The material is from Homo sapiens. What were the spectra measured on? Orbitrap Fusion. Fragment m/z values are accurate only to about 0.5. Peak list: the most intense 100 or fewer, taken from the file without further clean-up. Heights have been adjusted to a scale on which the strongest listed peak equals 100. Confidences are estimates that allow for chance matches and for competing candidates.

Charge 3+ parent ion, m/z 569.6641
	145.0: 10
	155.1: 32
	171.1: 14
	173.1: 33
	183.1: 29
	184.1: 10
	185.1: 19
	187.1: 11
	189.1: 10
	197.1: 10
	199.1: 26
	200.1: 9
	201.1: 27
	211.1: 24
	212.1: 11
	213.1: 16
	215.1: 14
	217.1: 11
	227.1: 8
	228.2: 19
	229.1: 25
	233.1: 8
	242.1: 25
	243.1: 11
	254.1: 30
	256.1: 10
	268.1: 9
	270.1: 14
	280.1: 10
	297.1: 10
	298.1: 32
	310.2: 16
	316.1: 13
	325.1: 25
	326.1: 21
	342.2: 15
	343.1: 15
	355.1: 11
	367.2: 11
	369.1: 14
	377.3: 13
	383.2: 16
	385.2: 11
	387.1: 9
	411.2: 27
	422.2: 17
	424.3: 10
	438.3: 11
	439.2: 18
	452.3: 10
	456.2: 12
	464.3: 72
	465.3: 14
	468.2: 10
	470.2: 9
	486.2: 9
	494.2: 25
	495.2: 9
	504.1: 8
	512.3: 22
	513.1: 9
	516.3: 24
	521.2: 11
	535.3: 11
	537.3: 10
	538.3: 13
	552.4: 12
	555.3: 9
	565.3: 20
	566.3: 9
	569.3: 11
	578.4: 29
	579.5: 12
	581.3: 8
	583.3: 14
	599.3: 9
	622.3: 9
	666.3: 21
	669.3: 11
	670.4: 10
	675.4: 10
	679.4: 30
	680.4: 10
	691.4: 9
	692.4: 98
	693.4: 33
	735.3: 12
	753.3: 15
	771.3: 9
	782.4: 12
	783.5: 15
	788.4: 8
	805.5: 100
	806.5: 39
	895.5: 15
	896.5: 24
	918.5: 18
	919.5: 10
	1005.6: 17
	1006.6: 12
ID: ESVLTATSILNNPIVK[Label:13C(6)15N(2)] (0.99)
Modified residues: a heavy SILAC label on K16; Chemical formula: C69[13C]6H131N17[15N]2O25; Calculated mass: 1705.9705 Da; Precursor error: -0.0 ppm; Intensity explained: 40%; Residues whose order the peaks leave open: E1-S2, L4-T7
Fragment assignments: 155.1 is y1+ +K[Label:13C(6)15N(2)] | 254.1 is y2+ +V | 367.2 is y3+ +I | 464.3 is y4+ +P | 233.1 is y4++ | 578.4 is y5+ +N | 692.4 is y6+ +N | 805.5 is y7+ +L | 918.5 is y8+ +I | 1005.6 is y9+ +S | 217.1 is b2+ +ES | 316.1 is b3+ +V | 565.3 is b11++ | 622.3 is b12++ +N | 675.4 is y6-NH3+ | 199.1 is b2-H2O+ | 298.1 is b3-H2O+ | 411.2 is b4-H2O+ | 583.3 is b6-H2O+ | 189.1 is a2+ | 465.3 is y4+ iso1 | 579.5 is y5+ iso1 | 693.4 is y6+ iso1 | 806.5 is y7+ iso1 | 919.5 is y8+ iso1 | 1006.6 is y9+ iso1